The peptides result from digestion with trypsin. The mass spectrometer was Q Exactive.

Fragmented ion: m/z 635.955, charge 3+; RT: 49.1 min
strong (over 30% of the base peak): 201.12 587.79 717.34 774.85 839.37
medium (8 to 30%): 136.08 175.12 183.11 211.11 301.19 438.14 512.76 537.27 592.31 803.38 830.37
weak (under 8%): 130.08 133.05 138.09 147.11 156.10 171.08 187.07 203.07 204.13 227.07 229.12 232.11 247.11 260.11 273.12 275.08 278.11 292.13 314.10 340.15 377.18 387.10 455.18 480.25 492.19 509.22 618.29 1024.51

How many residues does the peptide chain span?
Peptide length = 16 residues.

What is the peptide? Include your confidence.
EVEDC[Carbamidomethyl]VTNRPC[Carbamidomethyl]GSQVR, probability 0.99

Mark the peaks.
175.12: y1, 803.38: y7, 480.25: y8 2+, 537.27: y9 2+, 587.79: y10 2+, 717.34: y12 2+, 774.85: y13 2+, 839.37: y14 2+, 229.12: b2, 830.37: y14-H2O 2+, 211.11: b2-H2O, 340.15: b3-H2O, 455.18: b4-H2O, 201.12: a2, 232.11: internal-C[Carbamidomethyl]V-CO, 260.11: internal-C[Carbamidomethyl]V, 273.12: internal-GSQ